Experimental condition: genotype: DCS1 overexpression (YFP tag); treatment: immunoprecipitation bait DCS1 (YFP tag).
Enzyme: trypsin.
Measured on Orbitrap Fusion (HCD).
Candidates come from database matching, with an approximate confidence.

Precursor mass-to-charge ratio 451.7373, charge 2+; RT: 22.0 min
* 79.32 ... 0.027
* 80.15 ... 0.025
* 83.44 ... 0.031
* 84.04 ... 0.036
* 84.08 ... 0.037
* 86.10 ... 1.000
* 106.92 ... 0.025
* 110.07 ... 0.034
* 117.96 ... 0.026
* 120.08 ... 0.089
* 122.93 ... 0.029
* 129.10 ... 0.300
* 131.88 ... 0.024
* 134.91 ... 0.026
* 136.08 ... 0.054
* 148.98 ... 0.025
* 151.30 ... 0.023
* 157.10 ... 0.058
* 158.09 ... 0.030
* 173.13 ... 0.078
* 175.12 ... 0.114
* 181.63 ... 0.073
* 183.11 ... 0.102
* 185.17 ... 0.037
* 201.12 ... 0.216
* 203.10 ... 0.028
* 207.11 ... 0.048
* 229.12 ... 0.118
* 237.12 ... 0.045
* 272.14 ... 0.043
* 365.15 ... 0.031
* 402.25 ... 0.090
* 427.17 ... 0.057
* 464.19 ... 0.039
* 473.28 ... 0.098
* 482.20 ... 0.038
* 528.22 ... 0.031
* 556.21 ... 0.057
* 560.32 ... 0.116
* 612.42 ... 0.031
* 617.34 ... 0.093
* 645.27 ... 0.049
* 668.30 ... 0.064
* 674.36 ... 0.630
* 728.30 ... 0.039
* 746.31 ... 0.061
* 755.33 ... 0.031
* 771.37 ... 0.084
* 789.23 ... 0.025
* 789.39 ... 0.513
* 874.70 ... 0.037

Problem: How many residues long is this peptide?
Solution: 9 residues long.

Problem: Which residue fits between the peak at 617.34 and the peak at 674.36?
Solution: The gap comes to 57.02. The residue that fits is glycine (G), residue mass 57.02.

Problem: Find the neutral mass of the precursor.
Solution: The neutral mass is 901.460 Da, from (m/z − 1.00728) × 2.

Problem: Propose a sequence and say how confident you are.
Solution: IDGGSALNR - 99%

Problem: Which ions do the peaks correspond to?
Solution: immonium L/I = 86.10, y1-NH3 = 158.09, y1 = 175.12, a2 = 201.12, b2 = 229.12, y2-NH3 = 272.14, y3 = 402.25, y4 = 473.28, y5 = 560.32, y6 = 617.34, y7 = 674.36, y8-H2O = 771.37, y8 = 789.39